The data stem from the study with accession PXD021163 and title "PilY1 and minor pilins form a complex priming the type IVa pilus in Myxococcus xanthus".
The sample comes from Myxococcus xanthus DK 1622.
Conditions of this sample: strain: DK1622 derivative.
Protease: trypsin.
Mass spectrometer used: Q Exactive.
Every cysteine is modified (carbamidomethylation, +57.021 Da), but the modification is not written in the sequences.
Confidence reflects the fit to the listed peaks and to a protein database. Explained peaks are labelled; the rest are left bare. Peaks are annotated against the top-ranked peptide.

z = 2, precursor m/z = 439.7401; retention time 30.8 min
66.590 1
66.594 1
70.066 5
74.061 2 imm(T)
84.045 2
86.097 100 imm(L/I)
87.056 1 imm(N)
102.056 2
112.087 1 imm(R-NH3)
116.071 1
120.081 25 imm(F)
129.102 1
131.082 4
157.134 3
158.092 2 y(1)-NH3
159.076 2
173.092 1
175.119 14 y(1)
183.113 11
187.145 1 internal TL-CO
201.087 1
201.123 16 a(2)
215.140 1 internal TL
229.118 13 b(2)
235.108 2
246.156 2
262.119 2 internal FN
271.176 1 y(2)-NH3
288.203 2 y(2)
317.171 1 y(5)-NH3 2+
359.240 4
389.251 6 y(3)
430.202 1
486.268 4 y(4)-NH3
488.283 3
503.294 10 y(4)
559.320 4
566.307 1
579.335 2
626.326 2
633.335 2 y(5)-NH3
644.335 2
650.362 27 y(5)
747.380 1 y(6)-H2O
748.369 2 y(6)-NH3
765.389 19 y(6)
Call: LDFNTLR, 0.99
Modifications: none
Calculated monoisotopic mass: 877.4658 Da
Mass error: -0.1 ppm
Intensity explained: 82%
Cleavages seen: 6 of 6
Organism: Myxococcus xanthus
Observed mass: 877.466 Da
Order taken from the database: none
Likely co-fragmented peptide: SADRLTLAELAR, charge 3, m/z 439.25; its peaks: 159.076 [b(2)]; 246.156 [y(2)]; 359.240 [y(3)]; 430.202 [b(4)]; 488.283 [y(4)]; 559.320 [y(5)]; 644.335 [b(6)]